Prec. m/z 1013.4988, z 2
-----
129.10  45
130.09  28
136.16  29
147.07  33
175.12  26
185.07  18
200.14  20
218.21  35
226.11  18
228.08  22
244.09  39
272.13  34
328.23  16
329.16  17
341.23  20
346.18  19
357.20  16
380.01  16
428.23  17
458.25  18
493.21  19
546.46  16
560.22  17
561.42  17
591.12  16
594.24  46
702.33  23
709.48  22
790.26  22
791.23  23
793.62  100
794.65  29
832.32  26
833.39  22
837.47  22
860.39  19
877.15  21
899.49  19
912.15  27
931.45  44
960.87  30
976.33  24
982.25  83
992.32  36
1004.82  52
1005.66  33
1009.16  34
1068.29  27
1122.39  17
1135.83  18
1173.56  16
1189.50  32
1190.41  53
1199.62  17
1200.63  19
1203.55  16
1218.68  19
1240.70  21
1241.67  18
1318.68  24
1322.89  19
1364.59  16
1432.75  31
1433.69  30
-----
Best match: RDYGVQLVEEGADTFQAK
Match probability: 99%
Mods: none
Monoisotopic mass: 2024.9803 Da
Error: +1.3 ppm
Explained intensity: 38%
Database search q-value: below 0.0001
From protein: Large ribosomal subunit protein uL15m (Mrpl15, Q9CPR5)
Position in protein: 133-150
Taxon: Mus musculus
Residues the ladder does not order: R1-D2, Y3-V5, Q6-L7, G11-D13
Annotated peaks:
ion	m/z
a1	129.10
imm Y	136.16
y1	147.07
y2-H2O	200.14
y2	218.21
a2	244.09
b2	272.13
y3-H2O	328.23
y3-NH3	329.16
y3	346.18
y4	493.21
b5	591.12
y5	594.24
b6-NH3	702.33
y13-H2O^2+ or y6	709.48
b7	832.32
y8	837.47
b8	931.45
prec-H2O^2+	1004.82
b10	1189.50
b13	1432.75
b13 M+1	1433.69

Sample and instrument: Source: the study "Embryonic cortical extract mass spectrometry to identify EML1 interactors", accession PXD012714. This sample is of Mus musculus origin. Experimental condition: strain: Swiss; material: embryonic cerebral cortex lysate; time: embryonic day 13.5; extract: Strep-Tactin pull-down, on-bead tryptic digest. The digest was prepared with trypsin. Tandem mass spectra were obtained on Orbitrap Fusion by means of HCD fragmentation. Fragment masses are of low resolution, good to about 0.5 m/z.